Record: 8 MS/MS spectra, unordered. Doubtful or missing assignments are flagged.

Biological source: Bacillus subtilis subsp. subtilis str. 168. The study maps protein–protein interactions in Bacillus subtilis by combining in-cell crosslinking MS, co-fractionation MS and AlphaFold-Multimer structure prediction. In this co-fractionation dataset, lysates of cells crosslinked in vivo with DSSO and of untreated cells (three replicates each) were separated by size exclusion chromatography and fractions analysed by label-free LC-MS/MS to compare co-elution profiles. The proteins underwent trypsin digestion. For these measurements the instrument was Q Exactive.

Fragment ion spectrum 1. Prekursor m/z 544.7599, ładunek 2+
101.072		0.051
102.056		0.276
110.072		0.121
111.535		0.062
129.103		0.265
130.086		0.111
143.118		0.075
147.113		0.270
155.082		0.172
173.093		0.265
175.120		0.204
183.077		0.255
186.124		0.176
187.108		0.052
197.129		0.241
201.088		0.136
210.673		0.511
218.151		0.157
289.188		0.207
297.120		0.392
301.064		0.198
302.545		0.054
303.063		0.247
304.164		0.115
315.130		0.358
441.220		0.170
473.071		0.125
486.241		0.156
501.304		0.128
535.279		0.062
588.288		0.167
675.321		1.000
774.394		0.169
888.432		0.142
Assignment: not identified

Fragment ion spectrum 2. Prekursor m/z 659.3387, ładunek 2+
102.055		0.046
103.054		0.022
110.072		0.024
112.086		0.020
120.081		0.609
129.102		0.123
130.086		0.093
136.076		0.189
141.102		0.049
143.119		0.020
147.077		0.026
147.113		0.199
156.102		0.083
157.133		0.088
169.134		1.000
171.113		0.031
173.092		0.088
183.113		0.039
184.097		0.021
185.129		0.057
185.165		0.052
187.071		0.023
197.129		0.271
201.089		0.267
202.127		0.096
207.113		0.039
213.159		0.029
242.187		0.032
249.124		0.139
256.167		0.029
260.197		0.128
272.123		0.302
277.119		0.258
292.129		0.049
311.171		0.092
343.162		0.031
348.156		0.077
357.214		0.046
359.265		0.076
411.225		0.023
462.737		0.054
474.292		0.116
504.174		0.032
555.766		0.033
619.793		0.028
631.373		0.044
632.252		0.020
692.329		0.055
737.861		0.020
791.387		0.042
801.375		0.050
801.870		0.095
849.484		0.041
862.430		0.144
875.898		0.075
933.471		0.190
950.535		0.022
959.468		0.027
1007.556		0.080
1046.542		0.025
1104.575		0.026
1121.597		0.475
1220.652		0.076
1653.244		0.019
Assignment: AEAIAAVCDDVLK (prob. 90%)
What each peak is: 102.055 [E immonium], 129.102 [y1-H2O], 130.086 [y1-NH3], 147.113 [y1], 173.092 [a2], 201.089 [b2], 242.187 [y2-H2O], 256.167 [int AIA], 260.197 [y2], 272.123 [b3], 359.265 [y3], 474.292 [y4], 692.329 [y6], 791.387 [y7], 862.430 [y8], 933.471 [y9], 1046.542 [y10]

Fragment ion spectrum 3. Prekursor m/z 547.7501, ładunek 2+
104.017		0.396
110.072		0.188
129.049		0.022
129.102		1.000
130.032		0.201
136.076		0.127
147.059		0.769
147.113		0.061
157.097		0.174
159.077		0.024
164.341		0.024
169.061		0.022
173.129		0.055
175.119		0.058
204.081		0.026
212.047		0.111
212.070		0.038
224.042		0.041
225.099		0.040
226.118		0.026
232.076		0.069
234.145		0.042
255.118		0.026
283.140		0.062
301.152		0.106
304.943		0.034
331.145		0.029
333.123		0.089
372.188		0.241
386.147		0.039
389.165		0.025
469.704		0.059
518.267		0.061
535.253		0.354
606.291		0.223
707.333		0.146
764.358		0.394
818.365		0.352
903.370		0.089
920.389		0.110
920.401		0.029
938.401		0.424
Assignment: GVC[+71.0371]GTAYAN[-17.0265]GK (prob. 40%)
What each peak is: 129.102 [a2], 136.076 [Y immonium], 147.113 [y1], 157.097 [b2], 159.077 [int GT], 169.061 [int AN[-17.0265]], 204.081 [int C[+71.0371]G-CO], 232.076 [int C[+71.0371]G], 283.140 [y3-H2O], 301.152 [y3], 331.145 [b3], 333.123 [int C[+71.0371]GT], 372.188 [y4], 469.704 [y9++], 535.253 [y5], 606.291 [y6], 707.333 [y7], 764.358 [y8], 920.389 [y9-H2O], 938.401 [y9]

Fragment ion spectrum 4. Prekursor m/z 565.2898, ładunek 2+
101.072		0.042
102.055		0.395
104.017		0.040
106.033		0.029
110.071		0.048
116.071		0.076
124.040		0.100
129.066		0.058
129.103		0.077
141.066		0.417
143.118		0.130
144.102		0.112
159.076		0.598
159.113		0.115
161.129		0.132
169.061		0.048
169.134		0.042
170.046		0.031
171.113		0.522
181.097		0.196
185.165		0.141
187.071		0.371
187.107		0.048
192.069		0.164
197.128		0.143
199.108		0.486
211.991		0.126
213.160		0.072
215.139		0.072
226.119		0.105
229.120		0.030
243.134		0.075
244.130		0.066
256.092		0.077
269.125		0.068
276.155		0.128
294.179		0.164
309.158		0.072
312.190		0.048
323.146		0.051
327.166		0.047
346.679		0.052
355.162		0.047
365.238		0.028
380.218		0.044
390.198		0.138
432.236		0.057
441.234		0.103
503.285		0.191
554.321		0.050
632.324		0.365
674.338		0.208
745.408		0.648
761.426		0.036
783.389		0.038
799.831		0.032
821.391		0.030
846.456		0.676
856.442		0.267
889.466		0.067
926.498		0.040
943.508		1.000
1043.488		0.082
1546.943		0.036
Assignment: no reliable match

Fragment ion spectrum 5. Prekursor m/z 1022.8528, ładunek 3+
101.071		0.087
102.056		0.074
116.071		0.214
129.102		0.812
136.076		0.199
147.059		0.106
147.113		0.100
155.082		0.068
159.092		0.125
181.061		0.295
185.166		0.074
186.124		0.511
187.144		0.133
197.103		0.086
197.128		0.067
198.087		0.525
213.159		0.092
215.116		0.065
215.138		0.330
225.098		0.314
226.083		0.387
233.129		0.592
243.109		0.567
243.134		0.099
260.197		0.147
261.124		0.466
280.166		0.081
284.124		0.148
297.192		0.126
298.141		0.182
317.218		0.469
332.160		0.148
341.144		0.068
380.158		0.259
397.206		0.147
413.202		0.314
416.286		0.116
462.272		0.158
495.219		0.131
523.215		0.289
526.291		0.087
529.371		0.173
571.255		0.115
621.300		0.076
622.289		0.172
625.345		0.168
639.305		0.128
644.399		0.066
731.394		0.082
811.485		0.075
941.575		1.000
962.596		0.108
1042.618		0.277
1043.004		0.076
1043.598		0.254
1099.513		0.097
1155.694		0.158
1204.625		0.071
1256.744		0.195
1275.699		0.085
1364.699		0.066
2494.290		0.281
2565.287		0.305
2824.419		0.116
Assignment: QNPGE[+14.0157]VC[+71.0371]PAKWE[+14.0157]EGGETLTPSLDLVGKI (prob. 10%); QNPGE[+14.0157]VC[+71.0371]PAKWEE[+14.0157]GGETLTPSLDLVGKI (prob. 10%); QNPGE[+14.0157]VC[+71.0371]PAKWEEGGE[+14.0157]TLTPSLDLVGKI (prob. 10%)
The fragments leave the site open.
What each peak is (top candidate): 101.071 [a1], 102.056 [E immonium], 159.092 [W immonium], 215.116 [a2], 225.098 [b2-H2O], 226.083 [b2-NH3], 243.109 [b2], 260.197 [y2], 297.192 [int PAK], 298.141 [int PGE[+14.0157]], 317.218 [y3], 380.158 [b4-NH3], 397.206 [int PGE[+14.0157]V], 413.202 [int PSLD], 416.286 [y4], 523.215 [b5-NH3], 529.371 [y5], 571.255 [int PGE[+14.0157]VC[+71.0371]], 621.300 [b6-H2O], 622.289 [b6-NH3], 639.305 [b6], 644.399 [y6], 941.575 [y9], 1042.618 [y10], 1155.694 [y11], 1256.744 [y12], 2824.419 [y26]

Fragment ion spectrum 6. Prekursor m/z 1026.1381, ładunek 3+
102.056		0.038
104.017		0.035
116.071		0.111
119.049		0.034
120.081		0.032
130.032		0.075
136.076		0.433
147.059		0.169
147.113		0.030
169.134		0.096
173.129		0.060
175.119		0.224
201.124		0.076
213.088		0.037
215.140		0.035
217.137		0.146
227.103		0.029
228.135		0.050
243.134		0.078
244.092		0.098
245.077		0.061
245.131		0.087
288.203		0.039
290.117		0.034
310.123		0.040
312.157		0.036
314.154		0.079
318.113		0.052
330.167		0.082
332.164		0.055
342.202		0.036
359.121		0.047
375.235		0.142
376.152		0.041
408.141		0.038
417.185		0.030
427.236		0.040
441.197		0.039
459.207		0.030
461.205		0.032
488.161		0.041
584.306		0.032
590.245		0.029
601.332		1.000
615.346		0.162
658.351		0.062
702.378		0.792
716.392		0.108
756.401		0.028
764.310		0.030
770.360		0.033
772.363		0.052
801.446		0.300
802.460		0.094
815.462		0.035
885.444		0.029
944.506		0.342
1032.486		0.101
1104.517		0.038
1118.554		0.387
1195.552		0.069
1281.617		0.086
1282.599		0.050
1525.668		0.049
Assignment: IMSLEESLEYLNEDEYC[+71.0371]E[+14.0157]VTPESIR (prob. 40%)
What each peak is: 102.056 [E immonium], 136.076 [Y immonium], 173.129 [int SL-CO], 175.119 [y1], 201.124 [int SL], 215.140 [int LE-CO], 217.137 [a2], 227.103 [int PE], 228.135 [int LN], 243.134 [int LE], 244.092 [int NE], 245.077 [int ED], 245.131 [b2], 288.203 [y2], 290.117 [int C[+71.0371]E[+14.0157]-CO], 312.157 [int SLE-H2O], 314.154 [b3-H2O], 318.113 [int C[+71.0371]E[+14.0157]], 330.167 [int SLE], 332.164 [b3], 359.121 [int NED], 375.235 [y3], 408.141 [int DEY], 427.236 [b4-H2O], 459.207 [int SLEE], 461.205 [int MSLE], 488.161 [int NEDE], 584.306 [y5-NH3], 601.332 [y5], 702.378 [y6], 772.363 [b7-H2O], 801.446 [y7], 885.444 [b8-H2O], 944.506 [y8], 1032.486 [b9], 1118.554 [y9], 1195.552 [b10], 1281.617 [y10], 1525.668 [y12]

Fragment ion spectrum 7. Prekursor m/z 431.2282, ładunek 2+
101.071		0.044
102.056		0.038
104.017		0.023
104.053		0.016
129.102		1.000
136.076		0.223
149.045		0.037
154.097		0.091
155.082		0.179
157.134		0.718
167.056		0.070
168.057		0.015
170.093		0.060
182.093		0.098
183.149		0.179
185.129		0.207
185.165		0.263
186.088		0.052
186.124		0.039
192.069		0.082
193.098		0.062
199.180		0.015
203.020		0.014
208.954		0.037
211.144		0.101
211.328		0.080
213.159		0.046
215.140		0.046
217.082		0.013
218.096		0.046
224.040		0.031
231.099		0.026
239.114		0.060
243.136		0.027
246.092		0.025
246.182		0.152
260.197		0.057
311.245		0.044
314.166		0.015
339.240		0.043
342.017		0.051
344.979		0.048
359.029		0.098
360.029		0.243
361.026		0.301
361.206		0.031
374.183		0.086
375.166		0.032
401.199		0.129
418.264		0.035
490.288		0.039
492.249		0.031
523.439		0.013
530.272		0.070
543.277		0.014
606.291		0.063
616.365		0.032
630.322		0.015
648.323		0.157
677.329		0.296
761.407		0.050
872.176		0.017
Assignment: ALANMDVK (prob. 99%)
Modifications: none
Cleavage: one end was not made by the enzyme
What each peak is: 104.053 [M immonium], 129.102 [y1-H2O], 157.134 [a2], 185.129 [b2], 246.182 [y2], 361.206 [y3], 492.249 [y4], 606.291 [y5], 677.329 [y6]

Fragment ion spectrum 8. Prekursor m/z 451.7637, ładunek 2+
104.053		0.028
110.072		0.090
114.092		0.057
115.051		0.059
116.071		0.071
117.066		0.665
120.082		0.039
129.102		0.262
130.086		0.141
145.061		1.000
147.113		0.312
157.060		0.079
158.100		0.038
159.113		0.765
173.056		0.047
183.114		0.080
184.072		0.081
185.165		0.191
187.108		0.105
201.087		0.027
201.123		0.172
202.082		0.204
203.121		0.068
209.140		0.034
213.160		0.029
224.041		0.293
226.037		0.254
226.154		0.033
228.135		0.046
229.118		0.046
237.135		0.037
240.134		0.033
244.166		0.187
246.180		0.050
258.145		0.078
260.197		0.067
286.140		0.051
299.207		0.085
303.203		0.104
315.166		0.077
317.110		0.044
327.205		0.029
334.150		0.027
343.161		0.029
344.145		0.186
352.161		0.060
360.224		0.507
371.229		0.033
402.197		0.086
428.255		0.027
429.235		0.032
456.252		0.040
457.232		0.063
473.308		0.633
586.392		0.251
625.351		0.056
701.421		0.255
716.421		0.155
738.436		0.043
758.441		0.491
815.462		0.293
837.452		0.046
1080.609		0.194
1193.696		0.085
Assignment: SGGNLLGGVK selected as M+1 (prob. 90%)
Modifications: none
What each peak is: 115.051 [int GG], 117.066 [a2], 129.102 [y1-H2O], 130.086 [y1-NH3], 145.061 [b2], 147.113 [y1], 184.072 [b3-H2O], 202.082 [b3], 228.135 [int NL], 246.180 [y2], 303.203 [y3], 327.205 [int LGGV], 360.224 [y4], 473.308 [y5], 586.392 [y6]